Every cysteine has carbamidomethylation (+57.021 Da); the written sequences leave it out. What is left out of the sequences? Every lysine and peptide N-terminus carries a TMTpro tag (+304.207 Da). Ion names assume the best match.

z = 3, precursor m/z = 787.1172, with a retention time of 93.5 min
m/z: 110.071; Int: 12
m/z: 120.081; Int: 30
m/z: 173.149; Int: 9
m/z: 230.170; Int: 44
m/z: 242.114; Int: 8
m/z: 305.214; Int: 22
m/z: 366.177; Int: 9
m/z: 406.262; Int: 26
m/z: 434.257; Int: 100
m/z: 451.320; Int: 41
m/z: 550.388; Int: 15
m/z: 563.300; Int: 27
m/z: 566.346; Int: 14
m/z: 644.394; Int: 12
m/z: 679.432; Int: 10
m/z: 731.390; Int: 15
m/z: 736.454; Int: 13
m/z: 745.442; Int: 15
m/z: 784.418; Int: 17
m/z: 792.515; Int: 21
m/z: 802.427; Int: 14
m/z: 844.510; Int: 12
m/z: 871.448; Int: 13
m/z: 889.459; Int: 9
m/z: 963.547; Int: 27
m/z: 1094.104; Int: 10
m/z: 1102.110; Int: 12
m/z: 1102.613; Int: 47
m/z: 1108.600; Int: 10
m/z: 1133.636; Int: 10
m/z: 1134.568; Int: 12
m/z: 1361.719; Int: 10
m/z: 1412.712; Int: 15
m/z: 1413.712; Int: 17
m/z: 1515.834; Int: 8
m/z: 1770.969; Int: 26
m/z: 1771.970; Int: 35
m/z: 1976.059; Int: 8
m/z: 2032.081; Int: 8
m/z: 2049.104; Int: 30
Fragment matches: {"434.26": "b1", "451.32": "y1", "963.55": "y14(2+)", "406.26": "a1", "305.21": "whole tag", "792.52": "y4", "784.42": "b11(2+)", "745.44": "b4", "550.39": "y2", "844.51": "b5", "644.39": "b3", "679.43": "y3", "1133.64": "y7", "1515.83": "y10"}
Candidate peptides: {"EPITVPERPEDLEVK": "99%"}
Modified residues: only the fixed ones; Calculated monoisotopic mass: 2358.3292 Da; Precursor error: +0.3 ppm; Share of listed intensity explained: 42%; Bond coverage: 9 of 14; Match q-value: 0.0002; Neutral mass: 2358.330 Da; Order taken from the database: P2-I3, P6-R8, P9-D11

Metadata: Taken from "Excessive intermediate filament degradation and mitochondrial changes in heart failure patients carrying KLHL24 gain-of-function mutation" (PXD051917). The sample derives from Homo sapiens. Proteolysis: trypsin. Acquired on Orbitrap Exploris 480 with HCD.